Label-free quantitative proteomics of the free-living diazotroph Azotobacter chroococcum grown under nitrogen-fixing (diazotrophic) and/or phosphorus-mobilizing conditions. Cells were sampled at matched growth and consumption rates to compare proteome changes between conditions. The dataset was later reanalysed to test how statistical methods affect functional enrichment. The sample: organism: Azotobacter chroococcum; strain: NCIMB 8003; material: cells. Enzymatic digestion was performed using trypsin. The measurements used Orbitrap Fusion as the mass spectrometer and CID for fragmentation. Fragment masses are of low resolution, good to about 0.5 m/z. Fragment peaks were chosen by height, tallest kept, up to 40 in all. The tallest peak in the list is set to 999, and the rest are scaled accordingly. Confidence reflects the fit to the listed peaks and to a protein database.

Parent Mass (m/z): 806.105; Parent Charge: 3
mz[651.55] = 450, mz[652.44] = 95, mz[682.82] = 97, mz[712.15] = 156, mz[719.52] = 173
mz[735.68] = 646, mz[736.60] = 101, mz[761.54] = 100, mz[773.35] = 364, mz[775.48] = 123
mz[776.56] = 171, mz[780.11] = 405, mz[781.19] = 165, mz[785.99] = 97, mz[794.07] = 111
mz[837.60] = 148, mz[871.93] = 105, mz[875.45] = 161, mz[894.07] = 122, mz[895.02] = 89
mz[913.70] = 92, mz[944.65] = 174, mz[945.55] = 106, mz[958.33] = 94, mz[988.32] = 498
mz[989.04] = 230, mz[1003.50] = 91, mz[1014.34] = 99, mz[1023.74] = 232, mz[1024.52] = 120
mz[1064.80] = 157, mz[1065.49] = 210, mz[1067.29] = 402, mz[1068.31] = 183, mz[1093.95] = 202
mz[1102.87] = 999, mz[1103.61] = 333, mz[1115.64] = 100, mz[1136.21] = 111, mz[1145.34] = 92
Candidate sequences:
* VLASASTLDKELRDAATGNVDAAK: almost certain, 99%
Mods: none
Molecular formula: C101H174N30O38
Backbone bonds with an ion: 14 of 23
Order not fixed by the main ion series: K10-E11, L12-A15, G18-D21, A22-K24
Interpreted peaks:
* 1102.87 = y22++
* 735.68 = y22+++
* 988.32 = y19++
* 651.55 = y13++
* 780.11 = y15++
* 1067.29 = y21++
* 773.35 = y23+++
* 1023.74 = y20++
* 944.65 = y18++
* 1064.80 = b21++
* 837.60 = y16++
* 775.48 = y8
* 894.07 = y17++
* 871.93 = b17++
* 1115.64 = b11
* 785.99 = b15++